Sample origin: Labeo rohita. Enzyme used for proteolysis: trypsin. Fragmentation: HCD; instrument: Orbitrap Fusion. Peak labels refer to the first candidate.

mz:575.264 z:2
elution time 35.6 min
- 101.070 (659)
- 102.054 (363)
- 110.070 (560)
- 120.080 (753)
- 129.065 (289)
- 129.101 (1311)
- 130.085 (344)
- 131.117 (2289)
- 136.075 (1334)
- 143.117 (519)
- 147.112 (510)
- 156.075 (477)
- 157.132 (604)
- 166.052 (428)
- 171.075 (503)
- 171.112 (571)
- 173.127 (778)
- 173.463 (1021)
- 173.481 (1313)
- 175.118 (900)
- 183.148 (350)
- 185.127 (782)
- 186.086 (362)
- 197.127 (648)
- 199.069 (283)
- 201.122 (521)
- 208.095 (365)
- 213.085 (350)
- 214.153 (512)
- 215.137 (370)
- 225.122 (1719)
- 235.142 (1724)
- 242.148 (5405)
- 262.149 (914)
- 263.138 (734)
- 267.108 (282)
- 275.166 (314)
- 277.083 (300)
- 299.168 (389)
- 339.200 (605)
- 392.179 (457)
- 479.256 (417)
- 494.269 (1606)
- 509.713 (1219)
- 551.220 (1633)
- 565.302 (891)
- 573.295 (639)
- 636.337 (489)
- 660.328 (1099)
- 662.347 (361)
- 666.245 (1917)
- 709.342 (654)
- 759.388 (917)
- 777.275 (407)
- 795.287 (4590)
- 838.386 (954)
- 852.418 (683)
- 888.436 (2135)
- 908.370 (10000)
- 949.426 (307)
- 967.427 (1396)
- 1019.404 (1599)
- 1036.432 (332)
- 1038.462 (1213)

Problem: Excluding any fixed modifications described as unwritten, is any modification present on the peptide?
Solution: Yes. The peptide carries the following: carbamidomethylation on C6.

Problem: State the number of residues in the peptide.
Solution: 9 residues in total.

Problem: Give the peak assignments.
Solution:
y(1): 175.12
y(2): 262.15
y(4): 551.22
y(5): 666.25
y(6): 795.29
y(7): 908.37
y(8): 1036.43
b(2): 242.15
y(4)-H2O 2+: 267.11
y(6)-H2O: 777.28
y(8)-NH3: 1019.40
y(8)-H2O 2+: 509.71
b(2)-NH3: 225.12
a(2): 214.15
Q immonium: 101.07
E immonium: 102.05

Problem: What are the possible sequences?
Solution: LQIEDC(+57.02)ESR
Posterior probability: 99%
Could also be: none

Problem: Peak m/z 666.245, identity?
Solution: m/z 666.245 = y(5); the last 5 residues (DCESR), charge 1+.